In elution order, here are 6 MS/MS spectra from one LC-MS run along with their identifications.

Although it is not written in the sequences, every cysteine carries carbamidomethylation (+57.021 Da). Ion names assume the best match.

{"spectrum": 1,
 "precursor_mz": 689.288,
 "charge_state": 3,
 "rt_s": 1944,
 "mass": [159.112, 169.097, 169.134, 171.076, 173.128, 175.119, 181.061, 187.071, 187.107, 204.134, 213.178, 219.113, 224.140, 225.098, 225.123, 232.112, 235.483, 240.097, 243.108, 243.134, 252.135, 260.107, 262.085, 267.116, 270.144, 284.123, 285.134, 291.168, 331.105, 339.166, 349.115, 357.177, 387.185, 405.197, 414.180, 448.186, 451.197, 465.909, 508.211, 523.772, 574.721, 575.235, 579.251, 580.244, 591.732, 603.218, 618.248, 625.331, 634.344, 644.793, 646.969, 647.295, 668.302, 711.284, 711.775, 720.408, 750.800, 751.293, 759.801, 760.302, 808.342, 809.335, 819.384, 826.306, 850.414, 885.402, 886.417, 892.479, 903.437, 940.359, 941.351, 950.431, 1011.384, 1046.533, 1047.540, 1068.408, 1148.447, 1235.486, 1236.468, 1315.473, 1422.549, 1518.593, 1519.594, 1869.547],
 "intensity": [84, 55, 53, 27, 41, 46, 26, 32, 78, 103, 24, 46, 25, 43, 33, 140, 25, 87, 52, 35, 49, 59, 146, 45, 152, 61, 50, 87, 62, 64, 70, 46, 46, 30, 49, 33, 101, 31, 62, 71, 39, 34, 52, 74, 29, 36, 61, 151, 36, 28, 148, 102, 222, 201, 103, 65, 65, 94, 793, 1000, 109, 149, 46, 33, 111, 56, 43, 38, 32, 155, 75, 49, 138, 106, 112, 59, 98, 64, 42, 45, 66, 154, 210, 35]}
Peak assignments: [(159.112, "a2"), (169.097, "b2-H2O"), (187.107, "b2"), (204.134, "y2"), (270.144, "b3-H2O"), (284.123, "int(PGE)"), (291.168, "y3"), (414.180, "int(CVPG)"), (448.186, "b4"), (451.197, "y4"), (508.211, "int(PGESH)"), (574.721, "y10^2+"), (579.251, "int(PGESHA)"), (580.244, "y5"), (618.248, "y11^2+"), (711.284, "y6"), (750.800, "y14-H2O^2+"), (751.293, "y14-NH3^2+"), (759.801, "y14^2+"), (760.302, "y14^2+ isotope"), (809.335, "y15^2+"), (826.306, "y7"), (940.359, "y8"), (1011.384, "y9"), (1148.447, "y10"), (1235.486, "y11"), (1518.593, "y14"), (1519.594, "y14 isotope")]
Call: VSTCVPGESHANDMECSGK picked at isotope +1 [0.99]
Modifications: only the fixed ones

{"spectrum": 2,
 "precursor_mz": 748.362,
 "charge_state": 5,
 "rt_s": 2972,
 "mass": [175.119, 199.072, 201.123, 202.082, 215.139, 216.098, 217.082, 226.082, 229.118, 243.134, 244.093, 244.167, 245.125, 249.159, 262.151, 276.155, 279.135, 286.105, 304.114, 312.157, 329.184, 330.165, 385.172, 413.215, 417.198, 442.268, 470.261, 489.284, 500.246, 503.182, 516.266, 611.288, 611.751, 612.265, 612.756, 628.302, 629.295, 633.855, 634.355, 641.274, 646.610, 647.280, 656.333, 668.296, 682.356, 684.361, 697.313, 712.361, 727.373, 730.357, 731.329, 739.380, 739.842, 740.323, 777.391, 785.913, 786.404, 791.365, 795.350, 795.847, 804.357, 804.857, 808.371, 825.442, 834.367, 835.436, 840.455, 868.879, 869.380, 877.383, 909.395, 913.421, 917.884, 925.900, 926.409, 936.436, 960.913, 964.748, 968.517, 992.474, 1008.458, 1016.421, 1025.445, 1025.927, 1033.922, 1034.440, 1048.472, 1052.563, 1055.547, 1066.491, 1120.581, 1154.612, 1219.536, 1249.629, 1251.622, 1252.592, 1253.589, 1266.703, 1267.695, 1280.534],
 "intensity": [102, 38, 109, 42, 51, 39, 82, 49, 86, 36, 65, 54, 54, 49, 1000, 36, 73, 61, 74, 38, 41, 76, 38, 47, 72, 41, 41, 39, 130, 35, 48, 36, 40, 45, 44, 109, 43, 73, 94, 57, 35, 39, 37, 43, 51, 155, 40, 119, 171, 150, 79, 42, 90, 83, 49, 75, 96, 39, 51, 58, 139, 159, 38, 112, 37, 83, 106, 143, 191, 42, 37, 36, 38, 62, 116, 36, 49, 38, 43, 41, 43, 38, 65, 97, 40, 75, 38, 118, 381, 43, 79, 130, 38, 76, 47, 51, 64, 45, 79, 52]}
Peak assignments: [(276.155, "y2"), (286.105, "int(SSE-H2O)"), (304.114, "int(SSE)"), (312.157, "int(SEL-H2O)"), (329.184, "int(SQI)"), (330.165, "int(SEL)"), (413.215, "y3"), (417.198, "int(SSEL)"), (500.246, "y4"), (611.288, "y5-NH3"), (611.751, "b11^2+"), (628.302, "y5"), (634.355, "y11^2+"), (646.610, "b18^3+"), (668.296, "b12^2+"), (727.373, "y6"), (731.329, "b14-H2O^2+"), (740.323, "b14^2+"), (777.391, "y14-NH3^2+"), (785.913, "y14^2+"), (795.350, "b15-H2O^2+"), (795.847, "b15-NH3^2+"), (804.357, "b15^2+"), (804.857, "b15^2+ isotope"), (835.436, "y15^2+"), (840.455, "y7"), (868.879, "b16^2+"), (869.380, "b8"), (925.900, "b17^2+"), (926.409, "b17^2+ isotope"), (960.913, "b18-NH3^2+"), (968.517, "y8"), (1033.922, "b19^2+"), (1055.547, "y9"), (1154.612, "y10"), (1267.695, "y11")]
Call: ASDESNKHSHEIGSQENSEVSSELVSQIVQSHEK picked at isotope +2 [0.90]
Modifications: none

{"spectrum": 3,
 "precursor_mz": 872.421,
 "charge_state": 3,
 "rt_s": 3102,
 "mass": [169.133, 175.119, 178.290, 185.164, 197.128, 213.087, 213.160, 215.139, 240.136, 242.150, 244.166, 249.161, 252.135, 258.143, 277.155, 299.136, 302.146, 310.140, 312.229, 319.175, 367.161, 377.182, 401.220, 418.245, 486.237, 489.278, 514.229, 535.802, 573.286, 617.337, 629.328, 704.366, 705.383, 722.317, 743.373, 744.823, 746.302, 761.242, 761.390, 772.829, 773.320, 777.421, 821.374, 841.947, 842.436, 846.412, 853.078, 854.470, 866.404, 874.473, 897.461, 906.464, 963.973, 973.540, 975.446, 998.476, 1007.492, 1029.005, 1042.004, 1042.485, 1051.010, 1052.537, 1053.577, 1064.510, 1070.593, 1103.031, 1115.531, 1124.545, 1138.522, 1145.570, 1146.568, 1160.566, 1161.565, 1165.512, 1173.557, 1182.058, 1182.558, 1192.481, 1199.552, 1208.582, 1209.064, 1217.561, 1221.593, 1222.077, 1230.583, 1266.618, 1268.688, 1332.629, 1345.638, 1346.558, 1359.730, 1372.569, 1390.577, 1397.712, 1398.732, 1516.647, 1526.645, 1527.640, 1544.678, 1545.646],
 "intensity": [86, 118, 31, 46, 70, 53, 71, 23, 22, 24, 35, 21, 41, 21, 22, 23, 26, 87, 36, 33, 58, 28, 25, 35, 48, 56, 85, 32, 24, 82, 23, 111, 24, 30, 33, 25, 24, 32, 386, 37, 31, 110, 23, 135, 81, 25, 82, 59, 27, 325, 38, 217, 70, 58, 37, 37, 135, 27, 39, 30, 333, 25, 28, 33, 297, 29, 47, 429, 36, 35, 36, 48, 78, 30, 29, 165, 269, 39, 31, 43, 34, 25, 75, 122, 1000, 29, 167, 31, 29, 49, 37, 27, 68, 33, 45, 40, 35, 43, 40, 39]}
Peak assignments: [(169.133, "int(PV-CO)"), (175.119, "y1"), (185.164, "int(VL-CO)"), (197.128, "int(PV)"), (213.087, "int(PD)"), (213.160, "int(VL)"), (242.150, "int(AAV)"), (252.135, "b3"), (258.143, "int(LGS)"), (302.146, "y3-NH3"), (310.140, "int(PPD)"), (319.175, "y3"), (367.161, "b4"), (401.220, "y4-NH3"), (418.245, "y4"), (486.237, "a5"), (489.278, "y5"), (514.229, "b5"), (535.802, "y12^2+"), (617.337, "y7"), (704.366, "y8"), (743.373, "y9-H2O"), (761.390, "y9"), (772.829, "b14^2+"), (777.421, "y16^2+"), (841.947, "y17^2+"), (853.078, "y25^3+"), (866.404, "precursor-NH3^3+"), (874.473, "y10"), (897.461, "y18-H2O^2+"), (906.464, "y18^2+"), (963.973, "y19^2+"), (973.540, "y11"), (1007.492, "y20^2+"), (1042.004, "y21-H2O^2+"), (1042.485, "y21-NH3^2+"), (1051.010, "y21^2+"), (1053.577, "y12-NH3"), (1070.593, "y12"), (1115.531, "y22-H2O^2+"), (1124.545, "y22^2+"), (1173.557, "y23-NH3^2+"), (1182.058, "y23^2+"), (1182.558, "y23^2+ isotope"), (1221.593, "y24-H2O^2+"), (1222.077, "y24-NH3^2+"), (1230.583, "y24^2+"), (1268.688, "y14"), (1346.558, "b12"), (1526.645, "b14-H2O"), (1527.640, "b14-H2O isotope")]
Call: GPPDFSSDEEREPTPVLGSGAAVSGR picked at isotope +1 [0.99]
Modifications: none

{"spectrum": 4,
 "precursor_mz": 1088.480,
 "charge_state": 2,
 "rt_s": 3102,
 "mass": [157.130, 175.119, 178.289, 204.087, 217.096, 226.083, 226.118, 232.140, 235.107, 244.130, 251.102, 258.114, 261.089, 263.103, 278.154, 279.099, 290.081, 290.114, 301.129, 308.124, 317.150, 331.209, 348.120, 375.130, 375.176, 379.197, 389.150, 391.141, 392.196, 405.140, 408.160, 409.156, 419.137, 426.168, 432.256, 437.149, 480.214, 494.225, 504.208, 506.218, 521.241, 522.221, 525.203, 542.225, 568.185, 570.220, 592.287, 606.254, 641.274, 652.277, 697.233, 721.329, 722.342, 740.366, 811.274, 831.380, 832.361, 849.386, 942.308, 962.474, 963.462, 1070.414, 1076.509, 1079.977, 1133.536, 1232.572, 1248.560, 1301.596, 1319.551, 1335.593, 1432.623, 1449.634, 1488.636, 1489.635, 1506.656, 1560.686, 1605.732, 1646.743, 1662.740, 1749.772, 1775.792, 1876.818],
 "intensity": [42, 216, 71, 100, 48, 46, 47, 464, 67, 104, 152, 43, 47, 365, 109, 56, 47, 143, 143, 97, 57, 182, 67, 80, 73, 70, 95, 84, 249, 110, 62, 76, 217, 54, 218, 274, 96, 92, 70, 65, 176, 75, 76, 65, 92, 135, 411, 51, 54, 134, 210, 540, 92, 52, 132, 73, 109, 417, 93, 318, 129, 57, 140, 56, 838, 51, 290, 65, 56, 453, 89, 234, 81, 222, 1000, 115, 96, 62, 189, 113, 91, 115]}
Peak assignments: [(175.119, "y1"), (226.118, "int(SGV-H2O)"), (232.140, "y2"), (235.107, "a2"), (244.130, "int(SGV)"), (251.102, "int(YS)"), (263.103, "b2"), (279.099, "int(DY)"), (290.081, "int(EC)"), (290.114, "int(YSG-H2O)"), (308.124, "int(YSG)"), (331.209, "y3"), (408.160, "b3-H2O"), (426.168, "b3"), (432.256, "y4"), (542.225, "a5"), (570.220, "b5"), (592.287, "y5"), (721.329, "y6"), (831.380, "y7-H2O"), (832.361, "y7-NH3"), (849.386, "y7"), (962.474, "y8"), (1076.509, "y9"), (1133.536, "y10"), (1248.560, "y11"), (1335.593, "y12"), (1432.623, "y13-NH3"), (1449.634, "y13"), (1488.636, "y14-H2O"), (1489.635, "y14-NH3"), (1506.656, "y14"), (1605.732, "y15"), (1662.740, "y16"), (1749.772, "y17")]
Call: FDYSGVGNSDGNLQECTVGR picked at isotope +1 [0.99]
Modifications: only the fixed ones

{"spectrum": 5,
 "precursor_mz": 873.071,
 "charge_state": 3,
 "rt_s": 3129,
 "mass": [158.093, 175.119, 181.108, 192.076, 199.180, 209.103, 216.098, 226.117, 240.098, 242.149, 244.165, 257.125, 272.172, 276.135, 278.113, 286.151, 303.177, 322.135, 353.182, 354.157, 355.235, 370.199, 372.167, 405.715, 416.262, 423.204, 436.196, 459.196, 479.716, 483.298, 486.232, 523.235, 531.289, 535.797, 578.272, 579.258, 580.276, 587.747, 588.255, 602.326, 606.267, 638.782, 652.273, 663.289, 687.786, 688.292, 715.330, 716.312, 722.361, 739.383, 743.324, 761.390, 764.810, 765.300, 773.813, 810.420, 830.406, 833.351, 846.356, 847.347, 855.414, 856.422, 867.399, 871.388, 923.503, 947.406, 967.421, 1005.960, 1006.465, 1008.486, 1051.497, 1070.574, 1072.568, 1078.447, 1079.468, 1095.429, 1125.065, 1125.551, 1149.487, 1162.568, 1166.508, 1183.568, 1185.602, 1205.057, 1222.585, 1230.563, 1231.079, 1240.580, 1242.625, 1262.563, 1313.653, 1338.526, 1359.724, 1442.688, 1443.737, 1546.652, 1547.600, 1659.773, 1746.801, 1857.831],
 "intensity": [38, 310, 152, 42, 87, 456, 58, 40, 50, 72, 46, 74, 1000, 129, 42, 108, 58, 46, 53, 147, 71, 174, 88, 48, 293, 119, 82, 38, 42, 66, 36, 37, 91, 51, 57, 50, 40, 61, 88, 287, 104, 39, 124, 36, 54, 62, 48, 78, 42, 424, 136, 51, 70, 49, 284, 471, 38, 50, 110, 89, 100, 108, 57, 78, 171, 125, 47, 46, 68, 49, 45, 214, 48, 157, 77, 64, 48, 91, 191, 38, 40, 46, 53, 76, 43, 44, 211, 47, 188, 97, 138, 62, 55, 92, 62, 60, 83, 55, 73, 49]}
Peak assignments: [(158.093, "y1-NH3"), (175.119, "y1"), (181.108, "a2"), (209.103, "b2"), (216.098, "int(QS)"), (242.149, "int(LQ)"), (286.151, "y2-NH3"), (303.177, "y2"), (354.157, "b3-H2O"), (370.199, "y6^2+"), (372.167, "b3"), (405.715, "y7^2+"), (416.262, "y3"), (436.196, "b7^2+"), (459.196, "b4"), (479.716, "b8^2+"), (523.235, "b9^2+"), (531.289, "y4"), (535.797, "y9^2+"), (578.272, "a5"), (587.747, "b10^2+"), (588.255, "b5-H2O"), (602.326, "y5"), (606.267, "b5"), (652.273, "b11^2+"), (687.786, "b12^2+"), (688.292, "b12^2+ isotope"), (715.330, "a6"), (722.361, "y6-NH3"), (739.383, "y6"), (743.324, "b6"), (764.810, "b14-H2O^2+"), (765.300, "b14-NH3^2+"), (773.813, "b14^2+"), (810.420, "y7"), (847.347, "b15^2+"), (871.388, "b7"), (923.503, "y8"), (1005.960, "y18^2+"), (1006.465, "y18^2+ isotope"), (1070.574, "y9"), (1185.602, "y10"), (1231.079, "y22-H2O^2+"), (1242.625, "y11"), (1313.653, "y12"), (1442.688, "y13")]
Call: HAYSFHQSSEEAGDFLAHADLQR picked at isotope +1 [0.99]
Modifications: none

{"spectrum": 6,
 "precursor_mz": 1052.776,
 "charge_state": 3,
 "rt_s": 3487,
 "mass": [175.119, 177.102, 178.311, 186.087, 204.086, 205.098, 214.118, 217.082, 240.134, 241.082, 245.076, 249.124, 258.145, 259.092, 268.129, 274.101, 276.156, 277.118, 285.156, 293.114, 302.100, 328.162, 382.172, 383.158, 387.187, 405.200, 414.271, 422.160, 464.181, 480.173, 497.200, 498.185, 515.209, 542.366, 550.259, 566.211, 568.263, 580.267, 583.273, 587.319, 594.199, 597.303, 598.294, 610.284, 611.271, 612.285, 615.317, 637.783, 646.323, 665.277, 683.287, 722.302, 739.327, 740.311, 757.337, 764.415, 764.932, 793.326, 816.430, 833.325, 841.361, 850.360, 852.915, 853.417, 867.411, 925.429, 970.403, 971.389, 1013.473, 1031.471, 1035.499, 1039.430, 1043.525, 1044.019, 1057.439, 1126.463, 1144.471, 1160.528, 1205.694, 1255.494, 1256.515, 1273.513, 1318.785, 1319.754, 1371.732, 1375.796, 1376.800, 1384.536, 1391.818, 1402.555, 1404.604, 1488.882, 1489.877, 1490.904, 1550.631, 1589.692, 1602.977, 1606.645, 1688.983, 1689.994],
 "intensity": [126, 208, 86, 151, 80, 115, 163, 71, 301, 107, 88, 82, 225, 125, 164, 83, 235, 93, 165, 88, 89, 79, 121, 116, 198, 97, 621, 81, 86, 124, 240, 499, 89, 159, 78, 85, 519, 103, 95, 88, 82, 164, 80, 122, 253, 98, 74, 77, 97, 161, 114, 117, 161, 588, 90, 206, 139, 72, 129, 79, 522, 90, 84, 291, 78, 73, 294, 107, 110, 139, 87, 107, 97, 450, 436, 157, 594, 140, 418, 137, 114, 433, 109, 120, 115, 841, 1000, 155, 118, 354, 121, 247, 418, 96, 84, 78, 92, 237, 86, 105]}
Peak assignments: [(177.102, "int(GF-CO)"), (186.087, "b2"), (205.098, "int(GF)"), (217.082, "int(ES)"), (241.082, "int(EE-H2O)"), (245.076, "int(ED)"), (249.124, "int(FE-CO)"), (258.145, "y2-H2O"), (259.092, "int(EE)"), (268.129, "b3-NH3"), (276.156, "y2"), (277.118, "int(FE)"), (285.156, "b3"), (293.114, "int(YE)"), (302.100, "int(DEG)"), (382.172, "b4-H2O"), (383.158, "b4-NH3"), (387.187, "y3-H2O"), (405.200, "y3"), (422.160, "int(YEE)"), (497.200, "b5-H2O"), (498.185, "b5-NH3"), (515.209, "b5"), (550.259, "y4-H2O"), (568.263, "y4"), (580.267, "b10-H2O^2+"), (610.284, "b6-H2O"), (611.271, "b6-NH3"), (637.783, "b11-H2O^2+"), (665.277, "y5-H2O"), (683.287, "y5"), (722.302, "y6-H2O"), (739.327, "b7-H2O"), (740.311, "y6"), (757.337, "b7"), (841.361, "y7"), (970.403, "y8"), (1031.471, "b9-NH3"), (1039.430, "y9-H2O"), (1057.439, "y9"), (1126.463, "y10-H2O"), (1144.471, "y10"), (1160.528, "b10-NH3"), (1255.494, "y11-H2O"), (1273.513, "y11"), (1384.536, "y12-H2O"), (1402.555, "y12"), (1606.645, "y14")]
Call: QGVDDIEKYEDEGAGFEESSETGDYEEK picked at isotope +1 [0.99]
Modifications: none

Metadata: The biological source of the sample is Zalophus californianus. Sample conditions: material: cerebrospinal fluid; setting: stranded animals in rehabilitation, collected post-mortem. Enzyme used for proteolysis: trypsin. Measurements were performed with Orbitrap Fusion Lumos as the instrument.